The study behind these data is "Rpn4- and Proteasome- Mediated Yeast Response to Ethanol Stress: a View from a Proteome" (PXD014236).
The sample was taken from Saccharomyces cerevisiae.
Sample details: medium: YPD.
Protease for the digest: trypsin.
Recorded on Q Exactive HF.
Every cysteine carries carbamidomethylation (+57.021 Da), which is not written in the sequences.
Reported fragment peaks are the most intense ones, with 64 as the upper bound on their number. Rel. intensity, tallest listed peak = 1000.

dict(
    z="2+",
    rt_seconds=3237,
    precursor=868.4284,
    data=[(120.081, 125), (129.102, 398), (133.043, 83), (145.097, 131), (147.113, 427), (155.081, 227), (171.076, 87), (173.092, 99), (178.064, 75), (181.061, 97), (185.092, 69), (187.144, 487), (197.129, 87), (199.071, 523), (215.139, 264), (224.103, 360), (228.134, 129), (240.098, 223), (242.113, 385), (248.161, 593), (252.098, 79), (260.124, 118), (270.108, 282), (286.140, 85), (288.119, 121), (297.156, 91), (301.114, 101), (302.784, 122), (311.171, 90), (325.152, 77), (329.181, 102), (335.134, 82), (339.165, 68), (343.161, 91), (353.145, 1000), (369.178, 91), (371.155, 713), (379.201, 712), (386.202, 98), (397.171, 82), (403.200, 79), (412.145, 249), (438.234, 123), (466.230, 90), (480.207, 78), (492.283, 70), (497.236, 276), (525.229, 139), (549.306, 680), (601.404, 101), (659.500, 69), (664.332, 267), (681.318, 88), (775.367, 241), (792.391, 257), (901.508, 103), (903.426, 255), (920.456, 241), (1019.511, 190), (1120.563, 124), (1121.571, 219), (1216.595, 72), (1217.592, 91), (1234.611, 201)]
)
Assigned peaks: y1 +K at 147.113 | y2 +T at 248.161 | y3 +M at 379.201 | y4 +I at 492.283 | y5 +G at 549.306 | y6 +D at 664.332 | y7 +Q at 792.391 | y8 +Q at 920.456 | y9 +V at 1019.511 | y10 +T at 1120.563 | y11 +N at 1234.611 | b3 +ESA at 288.119 | y1-H2O at 129.102 | y7-NH3 at 775.367 | y8-NH3 at 903.426 | y11-H2O at 1216.595 | y11-NH3 at 1217.592 | b2-H2O at 199.071 | b3-H2O at 270.108 | b4-H2O at 371.155 | a3 at 260.124 | int AT-CO at 145.097 | int AT-H2O at 155.081 | int AT at 173.092 | int TL-CO at 187.144 | int TL-H2O at 197.129 | int TL at 215.139 | int LN at 228.134 | int DGI at 286.140 | int QDG at 301.114 | int TLN-H2O at 311.171 | int TLN at 329.181 | int GIMT at 403.200
What it could be:
  ESATLNTVQQDGIMTK: secure
Mass error: -2.1 ppm
Explained intensity: 63%
Cleavages seen: 12 of 15
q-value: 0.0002
Organism: Saccharomyces cerevisiae
Observed mass: 1734.842 Da
Specificity: one end was not made by the enzyme
Order taken from the database: E1-A3, T4-L5